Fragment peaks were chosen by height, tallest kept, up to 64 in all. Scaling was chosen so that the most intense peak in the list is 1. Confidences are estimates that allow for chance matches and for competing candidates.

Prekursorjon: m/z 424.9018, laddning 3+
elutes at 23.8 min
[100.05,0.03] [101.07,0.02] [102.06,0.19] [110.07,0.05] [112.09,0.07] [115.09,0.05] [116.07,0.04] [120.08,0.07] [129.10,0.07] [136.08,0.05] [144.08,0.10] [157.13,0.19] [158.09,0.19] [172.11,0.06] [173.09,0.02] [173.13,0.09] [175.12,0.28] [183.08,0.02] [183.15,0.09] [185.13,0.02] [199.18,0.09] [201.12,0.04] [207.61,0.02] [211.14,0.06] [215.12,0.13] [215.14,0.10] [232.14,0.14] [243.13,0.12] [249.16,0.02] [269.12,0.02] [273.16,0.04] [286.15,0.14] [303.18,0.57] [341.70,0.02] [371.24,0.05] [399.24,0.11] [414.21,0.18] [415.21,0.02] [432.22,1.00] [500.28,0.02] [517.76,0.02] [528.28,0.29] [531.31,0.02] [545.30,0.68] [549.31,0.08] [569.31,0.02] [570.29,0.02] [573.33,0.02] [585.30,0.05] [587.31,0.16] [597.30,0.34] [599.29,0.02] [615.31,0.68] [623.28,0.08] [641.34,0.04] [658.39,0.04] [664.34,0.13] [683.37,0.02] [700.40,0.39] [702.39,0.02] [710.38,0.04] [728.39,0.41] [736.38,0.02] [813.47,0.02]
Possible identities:
#1 REIESIIEAGR, confident, 99%
Molecular formula: C53H93N17O19
Share of listed intensity explained: 80%
Bond coverage: 9 of 10
Observed mass: 1271.684 Da
Annotated peaks: 102.06 is imm E, 112.09 is imm R-NH3, 158.09 is y1-NH3+, 173.13 is internal SI-CO, 175.12 is y1+, 201.12 is internal SI, 207.61 is y4-H2O++, 215.12 is y2-NH3+, 215.14 is internal EI-CO, 232.14 is y2+, 243.13 is internal EI, 269.12 is b2-NH3+, 273.16 is y5++, 286.15 is b2+, 303.18 is y3+, 371.24 is a3+, 399.24 is b3+, 414.21 is y4-H2O+, 432.22 is y4+, 500.28 is a4+, 528.28 is b4+, 545.30 is y5+, 587.31 is a5+, 597.30 is b5-H2O+, 615.31 is b5+, 658.39 is y6+, 700.40 is a6+, 710.38 is b6-H2O+, 728.39 is b6+

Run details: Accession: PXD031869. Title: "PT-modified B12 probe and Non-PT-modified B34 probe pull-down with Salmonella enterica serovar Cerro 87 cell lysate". The sample under study is from Salmonella enterica subsp. enterica serovar Cerro. The sample: strain: Cerro 87; material: cell lysate pull-down; medium: LB; treatment: PT-modified DNA probe B12 pull-down. Peptides were generated by digestion with trypsin. Measurements were performed with Q Exactive as the instrument.